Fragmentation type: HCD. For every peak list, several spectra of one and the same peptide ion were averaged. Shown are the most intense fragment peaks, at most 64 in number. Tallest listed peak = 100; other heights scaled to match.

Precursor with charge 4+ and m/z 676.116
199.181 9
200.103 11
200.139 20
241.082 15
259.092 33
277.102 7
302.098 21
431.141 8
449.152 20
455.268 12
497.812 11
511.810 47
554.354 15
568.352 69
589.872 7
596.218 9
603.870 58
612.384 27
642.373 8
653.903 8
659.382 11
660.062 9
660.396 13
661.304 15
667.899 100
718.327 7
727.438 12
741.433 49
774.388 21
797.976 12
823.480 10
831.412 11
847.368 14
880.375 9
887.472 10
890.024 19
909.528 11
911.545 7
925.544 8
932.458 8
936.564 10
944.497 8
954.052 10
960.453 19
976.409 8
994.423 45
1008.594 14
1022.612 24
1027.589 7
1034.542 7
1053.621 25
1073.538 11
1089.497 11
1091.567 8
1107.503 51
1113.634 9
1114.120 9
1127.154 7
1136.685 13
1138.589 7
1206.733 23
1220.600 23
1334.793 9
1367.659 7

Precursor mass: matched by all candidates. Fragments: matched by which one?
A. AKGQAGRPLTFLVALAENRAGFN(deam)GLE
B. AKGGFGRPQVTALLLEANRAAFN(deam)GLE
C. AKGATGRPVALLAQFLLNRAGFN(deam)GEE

C, peptide AKGATGRPVALLAQFLLNRAGFN(deam)GEE. Count of matched b and y ions: 3 for A, 2 for B and 25 for C.

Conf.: 99%
Identified fragments: internal-AQ 200.103; b2 200.139; y2-H2O 259.092; y2 277.102; internal-N(deam)GE 302.098; y4-H2O 431.141; y4 449.152; b10²⁺ 455.268; b11²⁺ 511.810; b12²⁺ 568.352; y5 596.218; b13²⁺ 603.870; b7 642.373; b14-NH3²⁺ 659.382; b19³⁺ 660.062; b19³⁺ iso1 660.396; b14²⁺ 667.899; b15²⁺ 741.433; b16²⁺ 797.976; y15-H2O²⁺ 831.412; y8 880.375; b10 909.528; b18²⁺ 911.545; y9-H2O 976.409; y9 994.423; b11 1022.612; b21²⁺ 1053.621; y10-H2O 1089.497; y10 1107.503; b22²⁺ 1127.154; b13 1206.733; y11 1220.600; b14 1334.793; y12 1367.659